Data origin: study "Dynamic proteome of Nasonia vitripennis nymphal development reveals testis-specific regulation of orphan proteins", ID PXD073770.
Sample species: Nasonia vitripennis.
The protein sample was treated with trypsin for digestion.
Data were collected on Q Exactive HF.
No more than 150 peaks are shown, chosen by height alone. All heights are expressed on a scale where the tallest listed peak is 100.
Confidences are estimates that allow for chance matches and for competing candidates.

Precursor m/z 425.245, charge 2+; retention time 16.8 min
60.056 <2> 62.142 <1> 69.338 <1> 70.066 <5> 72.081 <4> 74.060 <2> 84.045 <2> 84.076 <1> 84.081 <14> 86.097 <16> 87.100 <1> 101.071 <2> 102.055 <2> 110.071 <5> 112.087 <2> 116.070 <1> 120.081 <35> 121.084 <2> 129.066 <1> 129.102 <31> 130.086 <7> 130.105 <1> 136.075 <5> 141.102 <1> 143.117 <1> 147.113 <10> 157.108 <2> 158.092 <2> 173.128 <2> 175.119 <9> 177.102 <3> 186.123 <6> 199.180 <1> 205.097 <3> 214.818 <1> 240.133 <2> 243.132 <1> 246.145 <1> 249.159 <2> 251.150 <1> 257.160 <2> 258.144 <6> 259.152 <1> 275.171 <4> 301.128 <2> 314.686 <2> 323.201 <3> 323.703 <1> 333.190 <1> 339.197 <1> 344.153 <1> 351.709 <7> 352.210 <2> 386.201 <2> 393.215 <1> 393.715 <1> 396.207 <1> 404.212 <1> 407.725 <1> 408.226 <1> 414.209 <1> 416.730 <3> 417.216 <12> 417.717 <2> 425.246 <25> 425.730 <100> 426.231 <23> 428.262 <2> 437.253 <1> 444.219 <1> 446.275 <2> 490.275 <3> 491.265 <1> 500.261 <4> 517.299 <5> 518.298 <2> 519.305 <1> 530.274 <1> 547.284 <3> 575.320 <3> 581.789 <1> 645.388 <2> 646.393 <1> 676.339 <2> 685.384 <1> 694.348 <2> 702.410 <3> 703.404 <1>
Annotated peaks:
147.113,y1 +K
275.171,y2 +Q
404.212,y3 +E
517.299,y4 +I
259.152,y4^2
645.388,y5 +K
323.201,y5^2
205.097,b2 +GF
333.190,b3 +K
446.275,b4 +I
575.320,b5 +E
129.102,y1-18
130.086,y1-17
257.160,y2-18
258.144,y2-17
386.201,y3-18
314.686,y5-17^2
428.262,b4-18
177.102,a2
416.730,prec-17^2
425.246,prec^2
243.132,int. IE
518.298,int. FKIE
84.045,immonium E-18
84.081,immonium K-17
86.097,immonium L/I
101.071,immonium Q
102.055,immonium E
120.081,immonium F
87.100,immonium L/I M+1
121.084,immonium F M+1
130.105,y1-18 M+1
323.703,y5^2 M+1
519.305,int. FKIE M+1
646.393,y5 M+1
Possible peptides:
  GFKIEQK (55%)
  GFIKEQK (15%)
  other (30%)
These differ by one swap of neighbours.
Measured neutral mass: 848.475 Da